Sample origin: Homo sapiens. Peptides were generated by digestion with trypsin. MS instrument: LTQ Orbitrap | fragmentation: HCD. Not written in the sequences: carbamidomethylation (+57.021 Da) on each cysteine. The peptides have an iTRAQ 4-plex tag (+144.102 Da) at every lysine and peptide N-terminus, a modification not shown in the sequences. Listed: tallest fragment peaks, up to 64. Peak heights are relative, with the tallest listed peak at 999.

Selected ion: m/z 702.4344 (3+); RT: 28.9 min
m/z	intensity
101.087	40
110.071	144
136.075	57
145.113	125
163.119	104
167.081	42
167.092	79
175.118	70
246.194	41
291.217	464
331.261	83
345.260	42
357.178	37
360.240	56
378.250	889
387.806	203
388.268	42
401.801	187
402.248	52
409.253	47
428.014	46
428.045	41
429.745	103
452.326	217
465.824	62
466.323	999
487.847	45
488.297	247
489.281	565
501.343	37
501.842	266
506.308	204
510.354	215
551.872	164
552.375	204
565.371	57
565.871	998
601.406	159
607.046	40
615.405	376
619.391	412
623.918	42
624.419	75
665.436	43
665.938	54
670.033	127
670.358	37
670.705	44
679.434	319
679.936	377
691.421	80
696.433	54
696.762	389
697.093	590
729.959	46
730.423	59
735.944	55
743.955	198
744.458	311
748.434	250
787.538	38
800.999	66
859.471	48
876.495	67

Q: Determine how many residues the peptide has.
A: Its length is 13 residues.

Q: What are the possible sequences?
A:
* KKLEAQVQELQSK (high)

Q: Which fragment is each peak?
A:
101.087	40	n/a
110.071	144	n/a
136.075	57	n/a
145.113	125	n/a
163.119	104	n/a
167.081	42	n/a
167.092	79	n/a
175.118	70	n/a
246.194	41	n/a
291.217	464	y(1)+
331.261	83	n/a
345.260	42	b(2)++
357.178	37	int(VQE)
360.240	56	y(2)-H2O+
378.250	889	y(2)+
387.806	203	n/a
388.268	42	n/a
401.801	187	b(3)++
402.248	52	n/a
409.253	47	n/a
428.014	46	n/a
428.045	41	n/a
429.745	103	y(6)-H2O++
452.326	217	n/a
465.824	62	n/a
466.323	999	b(4)++
487.847	45	n/a
488.297	247	y(3)-H2O+
489.281	565	y(3)-NH3+
501.343	37	n/a
501.842	266	b(5)++
506.308	204	y(3)+
510.354	215	n/a
551.872	164	n/a
552.375	204	n/a
565.371	57	n/a
565.871	998	b(6)++
601.406	159	n/a
607.046	40	n/a
615.405	376	b(7)++
619.391	412	y(4)+
623.918	42	n/a
624.419	75	n/a
665.436	43	n/a
665.938	54	n/a
670.033	127	n/a
670.358	37	n/a
670.705	44	n/a
679.434	319	b(8)++
679.936	377	b(8)++ isotope
691.421	80	n/a
696.433	54	precursor-H2O+++
696.762	389	precursor-NH3+++
697.093	590	precursor-NH3+++ isotope
729.959	46	n/a
730.423	59	y(5)-H2O+
735.944	55	n/a
743.955	198	b(9)++
744.458	311	b(9)++ isotope
748.434	250	y(5)+
787.538	38	n/a
800.999	66	n/a
859.471	48	y(6)-NH3+
876.495	67	y(6)+

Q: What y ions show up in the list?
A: y1, y2, y3, y4, y5 and y6.

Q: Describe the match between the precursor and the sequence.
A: That is an error of +5.2 ppm, since the calculated m/z is 702.4307.

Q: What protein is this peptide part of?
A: Myosin-11 (MYH11, P35749), residues 1255 to 1267.

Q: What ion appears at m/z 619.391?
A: Peak at m/z 619.391, assigned y(4)+: the last 4 residues (LQSK), charge 1+.